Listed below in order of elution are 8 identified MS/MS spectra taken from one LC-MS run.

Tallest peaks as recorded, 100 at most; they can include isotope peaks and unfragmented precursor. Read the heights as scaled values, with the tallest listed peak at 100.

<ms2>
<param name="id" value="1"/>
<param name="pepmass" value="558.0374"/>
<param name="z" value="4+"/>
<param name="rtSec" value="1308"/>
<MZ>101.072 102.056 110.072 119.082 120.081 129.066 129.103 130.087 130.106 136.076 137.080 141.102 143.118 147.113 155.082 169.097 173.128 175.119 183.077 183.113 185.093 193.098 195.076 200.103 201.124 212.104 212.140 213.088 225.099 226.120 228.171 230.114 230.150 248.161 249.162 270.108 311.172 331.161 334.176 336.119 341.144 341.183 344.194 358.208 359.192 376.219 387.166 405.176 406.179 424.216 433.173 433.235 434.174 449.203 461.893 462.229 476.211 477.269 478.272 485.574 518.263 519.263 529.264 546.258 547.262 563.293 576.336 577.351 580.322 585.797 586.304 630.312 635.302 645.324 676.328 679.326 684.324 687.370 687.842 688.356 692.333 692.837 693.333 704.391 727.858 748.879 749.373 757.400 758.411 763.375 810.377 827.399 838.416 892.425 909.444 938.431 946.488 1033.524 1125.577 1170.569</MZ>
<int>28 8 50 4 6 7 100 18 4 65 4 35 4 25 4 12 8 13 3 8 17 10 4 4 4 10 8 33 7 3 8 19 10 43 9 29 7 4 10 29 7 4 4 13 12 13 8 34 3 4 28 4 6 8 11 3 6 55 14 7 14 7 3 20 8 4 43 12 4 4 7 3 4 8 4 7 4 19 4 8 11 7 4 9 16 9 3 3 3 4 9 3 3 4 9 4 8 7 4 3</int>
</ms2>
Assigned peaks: 101.07 (Q immonium) | 110.07 (H immonium) | 129.10 (y1-H2O) | 130.09 (y1-NH3) | 130.11 (y1-H2O+i) | 136.08 (Y immonium) | 137.08 (Y immonium+i) | 141.10 (a2) | 147.11 (y1) | 169.10 (b2) | 173.13 (internal VT-CO) | 183.11 (internal VT-H2O) | 185.09 (internal PD-CO) | 200.10 (internal AQ) | 201.12 (internal VT) | 212.10 (internal TQ-H2O) | 213.09 (internal PD) | 225.10 (internal HS) | 228.17 (internal VK) | 230.11 (internal TQ) | 230.15 (y2-H2O) | 248.16 (y2) | 249.16 (y2+i) | 270.11 (internal PDG) | 331.16 (internal TQT) | 334.18 (internal GYI) | 336.12 (internal DGY) | 341.14 (b4) | 344.19 (y6-NH3^2) | 358.21 (y3-H2O) | 359.19 (y3-NH3) | 376.22 (y3) | 433.17 (internal PDGY) | 434.17 (internal PDGY+i) | 449.20 (internal DGYI) | 477.27 (y4) | 478.27 (y4+i) | 485.57 (b14^3) | 546.26 (internal PDGYI) | 547.26 (internal PDGYI+i) | 576.34 (y5) | 585.80 (y11^2) | 645.32 (internal PDGYIV) | 684.32 (y13-H2O^2) | 687.37 (y6-NH3) | 704.39 (y6) | 727.86 (b14^2) | 748.88 (y14-NH3^2) | 757.40 (y14^2) | 763.38 (b15^2) | 827.40 (b16^2) | 946.49 (y9) | 1033.52 (y10) | 1170.57 (y11)
Best match: APDGYIVKSQHSGNAQVTQTK
Chance of being right: 0.99
Modified residues: none
Organism: Homo sapiens

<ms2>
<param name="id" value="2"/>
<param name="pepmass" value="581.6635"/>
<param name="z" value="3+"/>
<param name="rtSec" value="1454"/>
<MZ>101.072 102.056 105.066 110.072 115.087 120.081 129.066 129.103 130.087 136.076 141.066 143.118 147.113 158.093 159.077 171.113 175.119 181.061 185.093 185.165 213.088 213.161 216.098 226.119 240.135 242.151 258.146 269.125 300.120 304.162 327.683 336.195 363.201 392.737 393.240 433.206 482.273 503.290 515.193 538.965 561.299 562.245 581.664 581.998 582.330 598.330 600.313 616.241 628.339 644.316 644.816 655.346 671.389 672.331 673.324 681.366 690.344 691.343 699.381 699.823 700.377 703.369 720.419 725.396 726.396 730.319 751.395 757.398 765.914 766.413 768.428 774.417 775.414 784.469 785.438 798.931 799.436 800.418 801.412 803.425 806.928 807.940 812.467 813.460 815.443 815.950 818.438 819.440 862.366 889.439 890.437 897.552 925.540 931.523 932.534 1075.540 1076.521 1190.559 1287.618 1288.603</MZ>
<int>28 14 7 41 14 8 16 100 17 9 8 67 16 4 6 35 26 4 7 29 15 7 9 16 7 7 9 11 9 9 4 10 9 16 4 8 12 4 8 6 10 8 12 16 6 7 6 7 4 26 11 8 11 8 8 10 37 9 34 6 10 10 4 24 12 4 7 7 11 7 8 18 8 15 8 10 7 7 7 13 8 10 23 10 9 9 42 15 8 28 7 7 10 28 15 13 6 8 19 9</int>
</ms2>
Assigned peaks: 102.06 (E immonium) | 129.10 (y1-H2O) | 130.09 (y1-NH3) | 147.11 (y1) | 185.17 (a2) | 213.16 (b2) | 258.15 (y2-H2O) | 561.30 (y4) | 581.66 (parent^3) | 582.00 (parent^3+i) | 582.33 (parent^3+2i) | 598.33 (b5) | 672.33 (y5-H2O) | 673.32 (y5-NH3) | 681.37 (b6-H2O) | 690.34 (y5) | 691.34 (y5+i) | 699.38 (b6) | 757.40 (y12-NH3^2) | 765.91 (y12^2) | 766.41 (y12^2+i) | 784.47 (a7) | 798.93 (b13^2) | 799.44 (b13^2+i) | 800.42 (y6-H2O) | 801.41 (y6-NH3) | 806.93 (y13-NH3^2) | 812.47 (b7) | 815.44 (y13^2) | 815.95 (y13^2+i) | 818.44 (y6) | 819.44 (y6+i) | 897.55 (a8) | 925.54 (b8) | 931.52 (y7) | 932.53 (y7+i)
Best match: LVDRNTLLKEREEK
Chance of being right: 0.99
Modified residues: none
Organism: Homo sapiens
Likely also present: AVASQPDSVDAAERAEK (3+, m/z 581.96): 171.11 (b2) | 242.15 (b3) | 503.29 (y4) | 703.37 (y6) | 889.44 (y8) | 1075.54 (y10) | 1190.56 (y11) | 1287.62 (y12)

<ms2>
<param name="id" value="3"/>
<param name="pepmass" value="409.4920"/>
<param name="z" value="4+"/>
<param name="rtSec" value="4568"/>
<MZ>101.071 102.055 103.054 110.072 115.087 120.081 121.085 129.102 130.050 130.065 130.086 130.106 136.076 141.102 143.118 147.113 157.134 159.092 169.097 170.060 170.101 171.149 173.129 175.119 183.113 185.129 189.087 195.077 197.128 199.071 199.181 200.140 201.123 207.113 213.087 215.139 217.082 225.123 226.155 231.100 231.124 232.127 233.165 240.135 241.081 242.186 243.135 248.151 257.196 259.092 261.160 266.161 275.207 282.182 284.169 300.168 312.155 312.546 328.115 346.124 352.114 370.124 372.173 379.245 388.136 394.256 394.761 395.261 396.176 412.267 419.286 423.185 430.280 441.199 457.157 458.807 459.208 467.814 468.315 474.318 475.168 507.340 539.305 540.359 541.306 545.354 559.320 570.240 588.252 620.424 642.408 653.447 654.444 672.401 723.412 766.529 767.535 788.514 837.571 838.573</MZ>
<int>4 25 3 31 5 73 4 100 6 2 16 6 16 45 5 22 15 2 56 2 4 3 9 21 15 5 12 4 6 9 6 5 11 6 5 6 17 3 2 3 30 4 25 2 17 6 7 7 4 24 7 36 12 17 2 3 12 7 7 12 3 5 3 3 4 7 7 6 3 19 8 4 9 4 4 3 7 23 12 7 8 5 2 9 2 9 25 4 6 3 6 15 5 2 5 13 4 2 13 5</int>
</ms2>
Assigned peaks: 102.06 (E immonium) | 110.07 (H immonium) | 129.10 (y1-H2O) | 130.09 (y1-NH3) | 147.11 (y1) | 173.13 (a2) | 183.11 (b2-H2O) | 201.12 (b2) | 257.20 (y2-H2O) | 275.21 (y2) | 282.18 (internal LPA) | 312.16 (b3-H2O) | 328.12 (internal SEE-H2O) | 346.12 (internal SEE) | 370.12 (internal EEE-H2O) | 379.25 (internal LKH) | 388.14 (internal EEE) | 394.26 (y3-H2O) | 412.27 (y3) | 419.29 (y7^2) | 441.20 (b4-H2O) | 459.21 (b4) | 467.81 (y8^2) | 468.32 (y8^2+i) | 475.17 (internal SEEE) | 507.34 (internal LKHK) | 540.36 (y4) | 570.24 (b5-H2O) | 588.25 (b5) | 653.45 (y5) | 654.44 (y5+i) | 766.53 (y6) | 767.54 (y6+i) | 837.57 (y7) | 838.57 (y7+i)
Best match: LSEEELPAILKHKK
Chance of being right: 0.99
Modified residues: none

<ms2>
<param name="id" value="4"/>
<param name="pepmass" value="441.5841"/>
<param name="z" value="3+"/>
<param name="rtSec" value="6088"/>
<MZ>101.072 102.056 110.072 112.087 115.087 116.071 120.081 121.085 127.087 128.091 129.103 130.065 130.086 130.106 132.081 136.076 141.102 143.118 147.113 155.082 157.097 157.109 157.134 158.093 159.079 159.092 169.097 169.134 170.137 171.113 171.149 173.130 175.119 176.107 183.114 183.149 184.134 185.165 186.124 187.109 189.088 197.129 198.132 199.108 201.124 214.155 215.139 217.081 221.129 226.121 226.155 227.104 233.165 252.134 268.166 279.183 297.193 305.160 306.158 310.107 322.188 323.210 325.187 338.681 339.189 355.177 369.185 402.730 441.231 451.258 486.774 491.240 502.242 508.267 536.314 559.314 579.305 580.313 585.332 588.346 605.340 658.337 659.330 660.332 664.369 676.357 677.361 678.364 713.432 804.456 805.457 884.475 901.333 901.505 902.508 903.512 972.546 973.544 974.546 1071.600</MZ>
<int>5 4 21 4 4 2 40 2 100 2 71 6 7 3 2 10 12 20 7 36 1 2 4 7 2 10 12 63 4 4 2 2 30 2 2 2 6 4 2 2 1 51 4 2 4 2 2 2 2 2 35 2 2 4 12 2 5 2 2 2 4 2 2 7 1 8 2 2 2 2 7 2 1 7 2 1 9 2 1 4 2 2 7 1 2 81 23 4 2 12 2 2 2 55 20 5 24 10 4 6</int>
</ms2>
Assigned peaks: 112.09 (R-NH3 immonium) | 120.08 (F immonium) | 121.09 (F immonium+i) | 127.09 (a2) | 128.09 (a2+i) | 141.10 (internal AP-CO) | 143.12 (internal VA-CO) | 155.08 (b2) | 157.11 (y1-H2O) | 158.09 (y1-NH3) | 159.09 (W immonium) | 169.10 (internal AP) | 169.13 (internal PV-CO) | 170.14 (internal PV-CO+i) | 171.11 (internal VA) | 175.12 (y1) | 197.13 (internal PV) | 198.13 (internal PV+i) | 226.16 (internal PK) | 252.13 (b3) | 268.17 (internal PVA) | 297.19 (internal APK) | 305.16 (y2-NH3) | 322.19 (y2) | 323.21 (internal PKP) | 338.68 (y5^2) | 355.18 (internal PAW) | 402.73 (y6^2) | 451.26 (y7^2) | 486.77 (y8^2) | 491.24 (y3-NH3) | 502.24 (internal PAWF) | 508.27 (y3) | 536.31 (y9^2) | 579.31 (y4) | 580.31 (y4+i) | 659.33 (y5-NH3) | 660.33 (y5-NH3+i) | 676.36 (y5) | 677.36 (y5+i) | 678.36 (y5+2i) | 804.46 (y6) | 805.46 (y6+i) | 884.48 (y7-NH3) | 901.51 (y7) | 902.51 (y7+i) | 903.51 (y7+2i) | 972.55 (y8) | 973.54 (y8+i) | 974.55 (y8+2i)
Best match: GPPVAPKPAWFR
Chance of being right: 0.99
Modified residues: none
Organism: Homo sapiens

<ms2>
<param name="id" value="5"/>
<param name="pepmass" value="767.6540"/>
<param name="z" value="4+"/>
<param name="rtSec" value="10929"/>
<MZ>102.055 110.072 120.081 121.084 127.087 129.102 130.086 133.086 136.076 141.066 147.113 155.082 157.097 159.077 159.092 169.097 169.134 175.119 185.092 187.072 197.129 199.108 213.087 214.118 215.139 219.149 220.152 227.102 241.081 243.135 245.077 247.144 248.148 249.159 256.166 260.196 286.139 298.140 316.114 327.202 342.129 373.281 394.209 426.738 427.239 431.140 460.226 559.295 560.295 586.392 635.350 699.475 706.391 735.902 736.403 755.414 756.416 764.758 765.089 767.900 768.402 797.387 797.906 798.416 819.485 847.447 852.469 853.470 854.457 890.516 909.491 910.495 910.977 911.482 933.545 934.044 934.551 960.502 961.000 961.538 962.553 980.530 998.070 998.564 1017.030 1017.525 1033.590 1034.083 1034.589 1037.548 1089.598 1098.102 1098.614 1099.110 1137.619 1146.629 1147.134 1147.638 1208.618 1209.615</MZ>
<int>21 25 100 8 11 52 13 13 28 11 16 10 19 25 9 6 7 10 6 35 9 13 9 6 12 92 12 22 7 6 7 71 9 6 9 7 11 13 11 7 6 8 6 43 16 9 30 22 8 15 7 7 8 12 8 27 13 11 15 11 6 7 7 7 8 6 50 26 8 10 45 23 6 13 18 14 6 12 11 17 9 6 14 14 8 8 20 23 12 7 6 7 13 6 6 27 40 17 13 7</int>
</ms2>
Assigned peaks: 102.06 (E immonium) | 110.07 (H immonium) | 120.08 (F immonium) | 121.08 (F immonium+i) | 129.10 (y1-H2O) | 130.09 (y1-NH3) | 147.11 (y1) | 214.12 (internal GGV) | 219.15 (a2) | 220.15 (a2+i) | 247.14 (b2) | 248.15 (b2+i) | 260.20 (y2) | 286.14 (internal VGE) | 298.14 (internal PEA) | 316.11 (internal GEE) | 327.20 (internal IGGV) | 342.13 (internal EDP) | 373.28 (y3) | 431.14 (internal GEED) | 586.39 (y6) | 699.48 (y7) | 764.76 (y22^3) | 765.09 (y22^3+i) | 933.55 (y18^2) | 934.04 (y18^2+i) | 934.55 (y18^2+2i) | 998.07 (y19^2) | 998.56 (y19^2+i) | 1033.59 (y20^2) | 1034.08 (y20^2+i) | 1034.59 (y20^2+2i) | 1089.60 (y21-NH3^2) | 1098.10 (y21^2) | 1137.62 (y22-H2O^2) | 1146.63 (y22^2) | 1147.13 (y22^2+i) | 1147.64 (y22^2+2i)
Best match: VFVGEEDPEAESVTLRVTGESHIGGVLLK
Chance of being right: 0.90
Modified residues: none
Organism: Homo sapiens

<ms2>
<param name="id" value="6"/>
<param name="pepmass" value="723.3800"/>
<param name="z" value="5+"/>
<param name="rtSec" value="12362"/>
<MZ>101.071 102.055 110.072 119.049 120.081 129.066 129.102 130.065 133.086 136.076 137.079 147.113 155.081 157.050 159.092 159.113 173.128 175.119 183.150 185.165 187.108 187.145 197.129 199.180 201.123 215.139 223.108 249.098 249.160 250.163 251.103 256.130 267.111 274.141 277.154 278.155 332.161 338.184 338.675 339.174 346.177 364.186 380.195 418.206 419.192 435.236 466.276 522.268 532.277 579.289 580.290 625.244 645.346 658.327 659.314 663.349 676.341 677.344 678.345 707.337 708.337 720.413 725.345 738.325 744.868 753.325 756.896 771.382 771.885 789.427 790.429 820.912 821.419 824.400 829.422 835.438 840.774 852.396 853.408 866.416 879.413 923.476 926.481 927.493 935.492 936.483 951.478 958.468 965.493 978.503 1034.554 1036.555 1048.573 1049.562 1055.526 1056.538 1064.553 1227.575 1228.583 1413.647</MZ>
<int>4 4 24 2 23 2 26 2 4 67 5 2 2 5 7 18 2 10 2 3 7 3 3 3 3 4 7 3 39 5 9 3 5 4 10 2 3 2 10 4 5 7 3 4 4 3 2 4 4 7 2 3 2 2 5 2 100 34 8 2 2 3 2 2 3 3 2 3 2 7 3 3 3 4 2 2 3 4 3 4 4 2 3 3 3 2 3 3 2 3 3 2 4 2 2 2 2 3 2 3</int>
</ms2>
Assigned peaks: 102.06 (E immonium) | 110.07 (H immonium) | 136.08 (Y immonium) | 137.08 (Y immonium+i) | 155.08 (internal PG) | 159.09 (W immonium) | 159.11 (internal SV-CO) | 175.12 (y1) | 187.11 (internal SV) | 187.15 (internal TL-CO) | 197.13 (internal TL-H2O) | 215.14 (internal TL) | 223.11 (internal YS-CO) | 249.10 (internal EH-H2O) | 249.16 (a2) | 250.16 (a2+i) | 251.10 (internal YS) | 256.13 (internal SVS-H2O) | 267.11 (internal EH) | 274.14 (internal SVS) | 277.15 (b2) | 278.16 (b2+i) | 338.18 (y2) | 338.68 (y6^2) | 339.17 (y6^2+i) | 346.18 (b3-H2O) | 364.19 (b3) | 380.20 (internal EHI) | 418.21 (y3-NH3) | 435.24 (y3) | 522.27 (y4) | 532.28 (b5-H2O) | 579.29 (y5) | 580.29 (y5+i) | 658.33 (y6-H2O) | 659.31 (y6-NH3) | 676.34 (y6) | 677.34 (y6+i) | 678.35 (y6+2i) | 707.34 (y12^2) | 771.38 (y13^2) | 771.89 (y13^2+i) | 789.43 (y7) | 790.43 (y7+i) | 820.91 (y14^2) | 821.42 (y14^2+i) | 926.48 (y8) | 1055.53 (y9) | 1056.54 (y9+i) | 1227.58 (y11) | 1228.58 (y11+i) | 1413.65 (y12)
Best match: LYSVSYLLKDKGEYTLVVKWGDEHIPGSPYR
Chance of being right: 0.99
Modified residues: none
Organism: Homo sapiens

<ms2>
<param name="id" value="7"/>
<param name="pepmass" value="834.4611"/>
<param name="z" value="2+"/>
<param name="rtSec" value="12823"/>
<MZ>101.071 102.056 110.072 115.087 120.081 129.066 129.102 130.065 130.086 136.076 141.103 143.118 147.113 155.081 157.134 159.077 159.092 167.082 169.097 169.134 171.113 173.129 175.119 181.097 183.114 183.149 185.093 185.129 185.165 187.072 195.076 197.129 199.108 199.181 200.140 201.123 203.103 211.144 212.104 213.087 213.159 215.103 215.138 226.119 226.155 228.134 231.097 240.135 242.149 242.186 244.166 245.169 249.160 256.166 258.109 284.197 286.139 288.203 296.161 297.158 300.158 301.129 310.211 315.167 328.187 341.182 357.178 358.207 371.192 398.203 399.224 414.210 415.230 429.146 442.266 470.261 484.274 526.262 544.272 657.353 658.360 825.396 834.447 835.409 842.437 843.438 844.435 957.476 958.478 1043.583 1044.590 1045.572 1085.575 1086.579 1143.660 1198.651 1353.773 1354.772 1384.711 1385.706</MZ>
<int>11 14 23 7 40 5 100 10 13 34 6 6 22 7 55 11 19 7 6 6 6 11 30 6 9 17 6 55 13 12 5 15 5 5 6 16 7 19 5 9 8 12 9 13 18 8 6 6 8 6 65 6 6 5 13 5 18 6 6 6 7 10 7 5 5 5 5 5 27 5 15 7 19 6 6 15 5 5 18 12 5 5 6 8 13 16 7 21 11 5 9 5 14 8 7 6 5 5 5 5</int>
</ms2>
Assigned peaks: 102.06 (E immonium) | 129.10 (y1-H2O) | 130.09 (y1-NH3) | 147.11 (y1) | 157.13 (a2) | 159.09 (W immonium) | 185.13 (b2) | 226.16 (y2-H2O) | 244.17 (y2) | 245.17 (y2+i) | 284.20 (b3) | 286.14 (internal VDA) | 300.16 (internal DAL) | 328.19 (internal LVD) | 341.18 (y3-NH3) | 358.21 (y3) | 398.20 (y4-NH3) | 399.22 (b4) | 415.23 (y4) | 442.27 (a5) | 470.26 (b5) | 526.26 (y5-H2O) | 544.27 (y5) | 657.35 (y6) | 658.36 (y6+i) | 843.44 (y7) | 844.44 (y7+i) | 957.48 (y8) | 958.48 (y8+i) | 1085.58 (y9) | 1086.58 (y9+i) | 1198.65 (y10) | 1384.71 (y12) | 1385.71 (y12+i)
Best match: ALVDALKNWIEGNPK
Chance of being right: 0.99
Modified residues: none
Organism: Homo sapiens

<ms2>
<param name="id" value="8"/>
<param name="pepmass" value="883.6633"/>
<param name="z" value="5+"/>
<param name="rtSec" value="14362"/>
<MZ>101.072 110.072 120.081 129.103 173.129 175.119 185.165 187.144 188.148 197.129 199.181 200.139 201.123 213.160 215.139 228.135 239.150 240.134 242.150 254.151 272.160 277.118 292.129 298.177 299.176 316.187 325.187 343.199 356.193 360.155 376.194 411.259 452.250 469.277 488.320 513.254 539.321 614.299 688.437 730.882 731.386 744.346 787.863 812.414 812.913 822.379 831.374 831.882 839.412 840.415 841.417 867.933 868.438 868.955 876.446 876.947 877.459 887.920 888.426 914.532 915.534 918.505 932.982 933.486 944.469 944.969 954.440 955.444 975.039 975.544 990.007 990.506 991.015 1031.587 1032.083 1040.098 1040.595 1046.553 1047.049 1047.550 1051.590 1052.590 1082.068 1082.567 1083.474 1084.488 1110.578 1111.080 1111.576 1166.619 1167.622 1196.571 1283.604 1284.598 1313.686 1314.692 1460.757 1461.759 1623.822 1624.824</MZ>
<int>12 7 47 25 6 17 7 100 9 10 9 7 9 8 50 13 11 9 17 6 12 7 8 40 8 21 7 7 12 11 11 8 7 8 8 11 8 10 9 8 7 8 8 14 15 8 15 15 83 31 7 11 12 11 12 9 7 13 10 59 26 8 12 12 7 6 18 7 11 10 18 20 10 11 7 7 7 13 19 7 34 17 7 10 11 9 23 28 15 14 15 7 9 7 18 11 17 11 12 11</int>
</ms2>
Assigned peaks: 101.07 (a1) | 110.07 (H immonium) | 120.08 (F immonium) | 175.12 (y1) | 239.15 (b2-H2O) | 240.13 (b2-NH3) | 292.13 (internal SGF) | 343.20 (internal VKD) | 376.19 (y3) | 513.25 (y4) | 614.30 (y5) | 744.35 (y13^2) | 787.86 (y14^2) | 822.38 (y7-NH3) | 831.37 (y15^2) | 831.88 (y15^2+i) | 839.41 (y7) | 840.42 (y7+i) | 841.42 (y7+2i) | 868.96 (b16-NH3^2) | 887.92 (y16^2) | 888.43 (y16^2+i) | 918.51 (b25^3) | 944.47 (y17^2) | 944.97 (y17^2+i) | 954.44 (y8) | 955.44 (y8+i) | 975.04 (b18-NH3^2) | 975.54 (b18-NH3^2+i) | 1031.59 (b19-NH3^2) | 1032.08 (b19-NH3^2+i) | 1040.10 (b19^2) | 1040.60 (b19^2+i) | 1083.47 (y9) | 1196.57 (y10) | 1283.60 (y11) | 1284.60 (y11+i)
Best match: QKAEADKNDKAVKDLVVLLFETALLSSGFSLEDPQTHSNR
Chance of being right: 0.90
Modified residues: none
Organism: Homo sapiens

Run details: Biological source: Homo sapiens. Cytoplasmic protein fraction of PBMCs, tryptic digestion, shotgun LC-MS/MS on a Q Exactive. The proteins were cleaved with trypsin. Which fragmentation method? HCD.